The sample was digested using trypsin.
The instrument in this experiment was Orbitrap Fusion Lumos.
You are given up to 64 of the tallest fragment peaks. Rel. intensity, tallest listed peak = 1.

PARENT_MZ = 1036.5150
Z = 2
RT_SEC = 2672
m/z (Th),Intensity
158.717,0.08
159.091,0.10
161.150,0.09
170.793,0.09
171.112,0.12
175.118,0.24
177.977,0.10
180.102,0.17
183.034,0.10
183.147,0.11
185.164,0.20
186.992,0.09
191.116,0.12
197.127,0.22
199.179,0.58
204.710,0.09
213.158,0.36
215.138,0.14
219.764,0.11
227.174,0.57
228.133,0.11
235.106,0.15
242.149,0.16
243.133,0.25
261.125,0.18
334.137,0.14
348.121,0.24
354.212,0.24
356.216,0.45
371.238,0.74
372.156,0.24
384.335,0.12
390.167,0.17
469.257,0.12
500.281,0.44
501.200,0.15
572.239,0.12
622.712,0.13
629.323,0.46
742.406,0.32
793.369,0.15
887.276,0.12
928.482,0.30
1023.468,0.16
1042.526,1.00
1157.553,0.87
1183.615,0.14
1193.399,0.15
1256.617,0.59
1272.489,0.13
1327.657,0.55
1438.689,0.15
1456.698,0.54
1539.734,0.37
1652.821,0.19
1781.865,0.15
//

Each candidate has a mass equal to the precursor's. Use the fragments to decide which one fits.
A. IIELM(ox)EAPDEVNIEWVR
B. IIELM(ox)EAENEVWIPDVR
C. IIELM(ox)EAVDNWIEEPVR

(C)

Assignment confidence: 0.99
Peak identities: y1 = 175.118, y3 = 371.238, y4 = 500.281, y5 = 629.323, y6 = 742.406, y7 = 928.482, y8 = 1042.526, y9 = 1157.553, y10 = 1256.617, y11 = 1327.657, y12 = 1456.698, b2 = 227.174, b3 = 356.216, y3-NH3 = 354.212, y12-H2O = 1438.689, y13-CH4SO = 1539.734, y13-H2O(2+) = 793.369, y14-CH4SO = 1652.821, y15-CH4SO = 1781.865, a2 = 199.179, int AV = 171.112, int PV = 197.127, int IE-CO = 215.138, int IE = 243.133, int LM(ox) = 261.125, int M(ox)EA = 348.121, int ELM(ox)-H2O = 372.156, int ELM(ox) = 390.167, imm(W) = 159.091